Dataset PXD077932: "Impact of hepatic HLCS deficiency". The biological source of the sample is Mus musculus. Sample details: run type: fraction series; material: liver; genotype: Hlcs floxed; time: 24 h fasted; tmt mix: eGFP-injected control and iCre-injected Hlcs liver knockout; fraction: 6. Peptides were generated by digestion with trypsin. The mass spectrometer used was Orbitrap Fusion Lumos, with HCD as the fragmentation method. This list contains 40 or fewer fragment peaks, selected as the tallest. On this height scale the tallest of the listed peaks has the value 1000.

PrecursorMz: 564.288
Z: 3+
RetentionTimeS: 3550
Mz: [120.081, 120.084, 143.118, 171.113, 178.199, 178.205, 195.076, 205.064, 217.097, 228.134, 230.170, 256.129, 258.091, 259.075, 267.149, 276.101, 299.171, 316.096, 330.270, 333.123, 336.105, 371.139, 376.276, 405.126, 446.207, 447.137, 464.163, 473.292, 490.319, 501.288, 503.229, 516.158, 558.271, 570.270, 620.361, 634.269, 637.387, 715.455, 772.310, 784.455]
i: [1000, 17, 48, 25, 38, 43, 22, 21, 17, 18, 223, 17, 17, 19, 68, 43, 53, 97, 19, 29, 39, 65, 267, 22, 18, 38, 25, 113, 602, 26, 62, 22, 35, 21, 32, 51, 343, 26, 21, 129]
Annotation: 120.08 (immonium F); 143.12 (a2); 171.11 (b2); 205.06 (int(M(+15.99)G)); 228.13 (int(VQ)); 230.17 (whole tag); 276.10 (int(QM(+15.99))); 299.17 (b3); 333.12 (int(QM(+15.99)G)); 336.11 (int(M(+15.99)GM)); 376.28 (y1); 446.21 (b4); 464.16 (int(QM(+15.99)GM)); 473.29 (y2-NH3); 490.32 (y2); 503.23 (b5); 570.27 (b6-CH4SO); 620.36 (y3-NH3); 634.27 (b6); 637.39 (y3); 784.46 (y4)
Matches:
1) AVQM(+15.99)GMSSVFFNK(+229.16) (0.98)
Modified residues: oxidation on M4 and a TMT 6/10/11-plex tag on K13 | Molecular formula: C72[13C]4H120N17[15N]O21S2 | Matched intensity: 83% | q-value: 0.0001